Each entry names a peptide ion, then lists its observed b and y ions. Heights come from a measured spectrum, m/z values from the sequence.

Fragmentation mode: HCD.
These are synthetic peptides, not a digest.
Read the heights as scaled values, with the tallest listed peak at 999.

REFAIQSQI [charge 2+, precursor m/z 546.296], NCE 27
132.1019 116 y1
252.6319 9 b4++
260.1605 89 y2
309.1739 126 b5++
347.1925 121 y3
373.2032 217 b6++
416.7192 126 b7++
433.2194 47 b3
475.2511 49 y4
480.7485 13 b8++
504.2565 439 b4
588.3351 6 y5
617.3406 999 b5
745.3992 960 b6
832.4312 315 b7
960.4897 287 b8

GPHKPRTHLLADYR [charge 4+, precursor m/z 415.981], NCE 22
155.0815 29 b2
175.1190 16 y1
227.1082 10 y3++
262.6268 31 y4++
292.1404 30 b3
304.5035 45 b8+++
319.1689 103 y5++
338.1823 689 y2
342.1982 310 b9+++
375.7109 53 y6++
379.8929 440 b10+++
403.5719 127 b11+++
414.5632 18 y10+++
420.2354 19 b4
441.9142 486 b12+++
453.2092 230 y3
456.2516 676 b8++
457.2615 134 y11+++
496.2686 9 b13+++
502.9478 207 y12+++
512.7936 999 b9++
524.2463 917 y4
535.2987 7 y13+++
569.3356 82 b10++
604.8542 22 b11++
621.3411 24 y10++
637.3304 231 y5
662.3677 11 b12++
750.4145 9 y6

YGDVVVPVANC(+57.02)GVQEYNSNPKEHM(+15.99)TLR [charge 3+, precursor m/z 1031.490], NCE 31
175.1190 106 y1
221.0921 43 b2
288.2030 37 y2
336.1190 832 b3
389.2507 57 y3
435.1874 663 b4
514.2713 27 y8++
534.2559 655 b5
536.2861 52 y4
571.2928 10 y9++
633.3243 153 b6
673.3450 142 y5
730.3770 19 b7
753.3619 17 y12++
802.3876 64 y6
817.8832 11 y13++
881.9125 31 y14++
930.4825 15 y7
931.4467 17 y15++
959.9575 44 y16++
1027.5353 157 y8
1039.9728 59 y17++
1096.9943 91 y18++
1132.5128 134 y19++
1141.5782 34 y9
1182.0470 47 y20++
1228.6102 38 y10
1230.5734 999 y21++
1231.5776 652 b12
1280.1075 185 y22++
1329.6417 54 y23++
1330.6460 51 b13
1342.6532 39 y11
1505.7166 43 y12
1634.7592 27 y13
1762.8177 30 y14

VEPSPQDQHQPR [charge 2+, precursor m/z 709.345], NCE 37
175.1190 57 y1
229.1183 136 b2
272.1717 336 y2
390.6910 25 y6++
400.2303 141 y3
454.7203 62 y7++
503.2467 999 y8++
537.2892 135 y4
546.7627 227 y9++
595.2891 134 y10++
665.3478 309 y5
780.3748 298 y6
908.4333 119 y7
1005.4861 395 y8
1092.5181 105 y9
1189.5708 311 y10

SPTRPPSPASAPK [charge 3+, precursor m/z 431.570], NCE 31
147.1128 118 y1
185.0921 141 b2
221.6241 33 b4++
244.1656 443 y2
270.1505 74 b5++
285.6659 282 y6++
315.2027 54 y3
318.6768 190 b6++
362.1928 70 b7++
402.2347 101 y4
426.2347 78 y9++
442.2408 79 b4
446.2378 74 b9++
473.2718 101 y5
489.7538 19 b10++
504.2853 81 y10++
539.2936 70 b5
554.8091 999 y11++
570.3246 326 y6
603.3355 309 y12++
636.3464 61 b6
657.3566 37 y7
723.3784 107 b7
754.4094 24 y8
851.4622 81 y9
891.4683 29 b9

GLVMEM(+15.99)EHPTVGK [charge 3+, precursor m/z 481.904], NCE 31
147.1128 300 y1
171.1128 496 b2
204.1343 308 y2
270.1812 164 b3
303.2027 119 y3
404.2504 70 y4
457.7237 184 y8++
501.3031 499 y5
522.2449 433 y9++
587.7652 999 y10++
637.2994 441 y11++
638.3621 91 y6
767.4046 94 y7
914.4400 104 y8
1043.4827 132 y9

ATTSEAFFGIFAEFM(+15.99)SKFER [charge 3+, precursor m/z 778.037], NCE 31
173.0921 652 b2
175.1190 234 y1
226.1186 28 y3++
274.1397 35 b3
304.1616 86 y2
333.6821 14 y5++
361.1718 62 b4
407.1998 83 y6++
451.2299 239 y3
480.7340 118 y7++
490.2144 86 b5
545.2553 78 y8++
561.2515 45 b6
579.3250 88 y4
580.7739 135 y9++
654.3081 516 y10++
666.3569 247 y5
710.8501 151 y11++
739.3608 799 y12++
812.8951 844 y13++
813.3923 999 y6
886.4293 676 y14++
921.9478 667 y15++
960.4608 292 y7
986.4691 292 y16++
1025.4939 120 b10
1029.9851 369 y17++
1080.5089 273 y18++
1089.5034 290 y8
1160.5405 386 y9
1243.5994 216 b12
1307.6089 563 y10
1420.6930 65 y11
1477.7144 189 y12
1624.7828 80 y13

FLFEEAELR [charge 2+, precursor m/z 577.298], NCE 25
175.1190 36 y1
261.1598 784 b2
288.2030 85 y2
309.1663 1 y5++
373.6876 3 y6++
408.2282 84 b3
417.2456 54 y3
447.2218 313 y7++
488.2827 154 y4
503.7638 45 y8++
537.2708 35 b4
617.3253 272 y5
666.3134 14 b5
737.3505 9 b6
746.3679 324 y6
866.3931 6 b7
893.4363 999 y7
979.4771 2 b8
1006.5204 57 y8

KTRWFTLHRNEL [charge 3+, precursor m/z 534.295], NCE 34
132.1019 198 y1
230.1499 10 b2
261.1445 18 y2
286.6688 26 b4++
334.6774 471 y5++
360.2030 77 b5++
386.2510 52 b3
391.2194 71 y6++
410.7269 125 b6++
441.7432 53 y7++
467.2689 60 b7++
531.2885 355 y4
535.7983 52 b8++
572.3303 23 b4
608.3171 48 y9++
613.8489 30 b9++
668.3475 999 y5
670.8704 56 b10++
686.3677 107 y10++
719.3987 94 b5
735.3917 103 b11++
736.8915 679 y11++
781.4315 282 y6
820.4464 62 b6
882.4792 155 y7
933.5305 63 b7
1029.5476 16 y8